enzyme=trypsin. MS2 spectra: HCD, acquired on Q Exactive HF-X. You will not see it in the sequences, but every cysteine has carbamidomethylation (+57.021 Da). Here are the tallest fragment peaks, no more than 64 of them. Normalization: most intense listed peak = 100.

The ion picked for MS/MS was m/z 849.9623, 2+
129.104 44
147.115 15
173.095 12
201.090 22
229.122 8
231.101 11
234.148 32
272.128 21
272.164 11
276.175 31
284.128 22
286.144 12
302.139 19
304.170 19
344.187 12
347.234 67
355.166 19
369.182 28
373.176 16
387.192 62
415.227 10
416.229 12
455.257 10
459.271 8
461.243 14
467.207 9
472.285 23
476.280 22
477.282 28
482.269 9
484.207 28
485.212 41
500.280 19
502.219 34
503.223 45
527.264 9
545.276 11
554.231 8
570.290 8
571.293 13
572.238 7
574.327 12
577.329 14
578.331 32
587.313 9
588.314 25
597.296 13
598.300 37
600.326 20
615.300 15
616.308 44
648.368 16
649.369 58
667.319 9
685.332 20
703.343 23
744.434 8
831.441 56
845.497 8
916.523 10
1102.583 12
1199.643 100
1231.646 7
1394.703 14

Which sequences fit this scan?
  TGIDLPGEATGIIGQEK - very strong, 99%

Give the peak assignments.
147.12 -> y1 +K, 461.24 -> y4 +GQE, 574.33 -> y5 +I, 744.43 -> y7 +GI, 916.52 -> y9 +AT, 1102.58 -> y11 +GE, 1199.64 -> y12 +P, 600.33 -> y12++, 272.16 -> b3 +TGI, 387.19 -> b4 +D, 500.28 -> b5 +L, 129.10 -> y1-H2O, 369.18 -> b4-H2O, 482.27 -> b5-H2O, 472.29 -> a5, 284.13 -> internal-PGE, 286.14 -> internal-GID, 302.14 -> internal-EAT, 355.17 -> internal-PGEA